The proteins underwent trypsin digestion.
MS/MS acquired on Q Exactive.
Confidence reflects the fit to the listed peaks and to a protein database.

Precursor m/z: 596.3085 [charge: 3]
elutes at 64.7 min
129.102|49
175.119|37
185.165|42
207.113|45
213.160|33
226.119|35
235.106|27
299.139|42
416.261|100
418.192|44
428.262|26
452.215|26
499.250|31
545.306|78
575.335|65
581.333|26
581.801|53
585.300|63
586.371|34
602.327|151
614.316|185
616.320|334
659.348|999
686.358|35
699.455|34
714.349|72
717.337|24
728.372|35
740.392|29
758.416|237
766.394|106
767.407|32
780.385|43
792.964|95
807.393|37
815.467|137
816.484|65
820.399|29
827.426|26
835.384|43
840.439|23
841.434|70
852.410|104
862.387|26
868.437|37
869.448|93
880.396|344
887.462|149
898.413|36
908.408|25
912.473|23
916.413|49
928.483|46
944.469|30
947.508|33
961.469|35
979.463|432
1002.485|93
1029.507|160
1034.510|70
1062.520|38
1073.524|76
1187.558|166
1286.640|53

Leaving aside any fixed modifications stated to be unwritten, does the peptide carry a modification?
No, none to report.

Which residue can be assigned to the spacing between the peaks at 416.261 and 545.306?
The residue matching the gap of 129.045 is glutamate (E), residue mass 129.043.

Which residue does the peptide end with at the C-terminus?
Arginine (R)

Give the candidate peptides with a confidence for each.
LWGKVNSDEVGGEALGR - confident, 99%

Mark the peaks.
  659.348 y(7)
  758.416 y(8)
  1029.507 b(9)
  602.327 y(6)
  887.462 y(9)
  416.261 y(4)
  1002.485 y(10)
  869.448 y(9)-H2O
  545.306 y(5)
  585.300 y(6)-NH3
  175.119 y(1)

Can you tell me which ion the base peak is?
Peak m/z 659.348 -> y(7): the last 7 residues (GGEALGR), charge 1+.

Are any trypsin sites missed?
After K4; 1 in total.

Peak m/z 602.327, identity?
m/z 602.327, ion y(6), the last 6 residues (GEALGR), charge 1+.

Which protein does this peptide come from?
Hemoglobin subunit beta-1 (Hbb-b1, P02088), residues 15 to 31; number of other genes with the same peptide: 4.